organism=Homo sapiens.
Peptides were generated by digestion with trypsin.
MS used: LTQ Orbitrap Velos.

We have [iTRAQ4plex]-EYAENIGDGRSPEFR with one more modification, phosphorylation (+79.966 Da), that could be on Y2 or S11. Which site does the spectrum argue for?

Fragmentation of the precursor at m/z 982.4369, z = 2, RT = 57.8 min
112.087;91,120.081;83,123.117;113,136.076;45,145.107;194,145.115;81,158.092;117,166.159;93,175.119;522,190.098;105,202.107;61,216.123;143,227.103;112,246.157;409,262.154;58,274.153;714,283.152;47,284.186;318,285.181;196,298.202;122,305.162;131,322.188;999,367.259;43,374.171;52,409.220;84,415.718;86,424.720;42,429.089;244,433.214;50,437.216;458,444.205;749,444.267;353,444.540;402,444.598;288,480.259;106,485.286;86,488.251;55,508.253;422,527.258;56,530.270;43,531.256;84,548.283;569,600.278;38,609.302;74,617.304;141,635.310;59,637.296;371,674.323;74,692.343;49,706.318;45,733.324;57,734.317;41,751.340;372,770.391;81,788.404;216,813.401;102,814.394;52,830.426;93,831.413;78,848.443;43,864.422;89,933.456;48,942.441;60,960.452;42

A modification at S11 accounts for b2 at 437.216, b3 at 508.253 and b5 at 751.340, whereas one at Y2 does not. The modified site is S11, giving [iTRAQ4plex]-EYAENIGDGRS[Phospho]PEFR.

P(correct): 99%
Labelled peaks:
- imm R-NH3, 112.087
- imm F, 120.081
- imm Y, 136.076
- y1-NH3, 158.092
- y1, 175.119
- int. PE, 227.103
- a1, 246.157
- b1, 274.153
- y2-NH3, 305.162
- y2, 322.188
- int. PEF, 374.171
- a2, 409.220
- y7-H3PO4^2+, 415.718
- b2, 437.216
- a3, 480.259
- b3, 508.253
- y4-H2O, 530.270
- y4-NH3, 531.256
- y4, 548.283
- a4, 609.302
- y5-H3PO4, 617.304
- b4, 637.296
- b5-H2O, 733.324
- b5-NH3, 734.317
- b5, 751.340
- y7-H3PO4, 830.426
- b6, 864.422
- parent-H3PO4^2+, 933.456